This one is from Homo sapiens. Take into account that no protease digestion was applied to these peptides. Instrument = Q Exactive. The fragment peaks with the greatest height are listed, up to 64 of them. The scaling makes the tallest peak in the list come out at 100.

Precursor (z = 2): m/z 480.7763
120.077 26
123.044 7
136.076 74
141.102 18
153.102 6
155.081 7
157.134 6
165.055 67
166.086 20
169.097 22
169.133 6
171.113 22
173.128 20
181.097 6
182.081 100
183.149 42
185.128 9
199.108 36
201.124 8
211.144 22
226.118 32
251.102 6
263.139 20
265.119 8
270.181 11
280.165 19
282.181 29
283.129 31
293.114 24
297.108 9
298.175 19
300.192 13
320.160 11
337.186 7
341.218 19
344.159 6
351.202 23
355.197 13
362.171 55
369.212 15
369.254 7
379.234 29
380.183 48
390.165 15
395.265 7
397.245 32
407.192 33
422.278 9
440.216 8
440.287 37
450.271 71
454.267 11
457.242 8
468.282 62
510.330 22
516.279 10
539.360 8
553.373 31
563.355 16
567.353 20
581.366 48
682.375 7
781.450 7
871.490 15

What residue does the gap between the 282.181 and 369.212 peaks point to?
The gap is 87.031, which matches serine (S), residue mass 87.032.

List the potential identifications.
{"APISVIPTY": "99%"}

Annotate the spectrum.
  136.08 immonium Y
  141.10 a2
  169.10 b2
  171.11 PT-CO internal
  173.13 IS-CO internal
  181.10 PT-H2O internal
  182.08 y1
  183.15 PI-CO internal
  199.11 PT internal
  201.12 IS internal
  211.14 PI internal
  265.12 y2-H2O
  280.17 PIS-H2O internal
  282.18 b3
  283.13 y2
  298.18 PIS internal
  300.19 ISV internal
  341.22 a4
  351.20 b4-H2O
  362.17 y3-H2O
  369.21 b4
  380.18 y3
  397.25 PISV internal
  440.29 a5
  450.27 b5-H2O
  468.28 b5
  510.33 PISVI internal
  553.37 a6
  563.36 b6-H2O
  581.37 b6
  871.49 y8-H2O

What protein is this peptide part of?
Solute carrier family 53 member 1 (XPR1, Q9UBH6), residues 337 to 345.